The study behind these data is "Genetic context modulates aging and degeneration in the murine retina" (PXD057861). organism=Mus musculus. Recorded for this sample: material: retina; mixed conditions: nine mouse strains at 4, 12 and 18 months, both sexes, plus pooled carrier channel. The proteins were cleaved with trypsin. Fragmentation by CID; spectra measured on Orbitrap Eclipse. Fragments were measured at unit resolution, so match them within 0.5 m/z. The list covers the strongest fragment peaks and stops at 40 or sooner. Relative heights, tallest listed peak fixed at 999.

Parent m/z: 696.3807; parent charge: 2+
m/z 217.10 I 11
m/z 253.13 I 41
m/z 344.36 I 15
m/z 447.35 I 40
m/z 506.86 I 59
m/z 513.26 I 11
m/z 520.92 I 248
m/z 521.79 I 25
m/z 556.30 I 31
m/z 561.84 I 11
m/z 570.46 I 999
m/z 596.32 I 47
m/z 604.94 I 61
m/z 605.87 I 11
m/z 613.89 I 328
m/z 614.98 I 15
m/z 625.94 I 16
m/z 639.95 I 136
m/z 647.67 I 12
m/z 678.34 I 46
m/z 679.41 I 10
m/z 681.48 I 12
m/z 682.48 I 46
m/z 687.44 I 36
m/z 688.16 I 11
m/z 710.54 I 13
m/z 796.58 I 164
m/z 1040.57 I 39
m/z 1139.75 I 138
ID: [TMTpro]-TYINPFVSF
Confidence: 99%
Modified residues: a TMTpro tag on the N-terminus; Elemental formula: C62[13C]7H99N11[15N]2O17; Explained intensity: 19%; Protein match: SEC24 homolog B, COPII coat complex component (Sec24b, Q80ZX0); Observed mass: 1390.747 Da
Fragment assignments: y2 = 253.13; y5 = 596.32; b3 = 682.48; b4 = 796.58; b6 = 1040.57; b7 = 1139.75; p-H2O++ = 687.44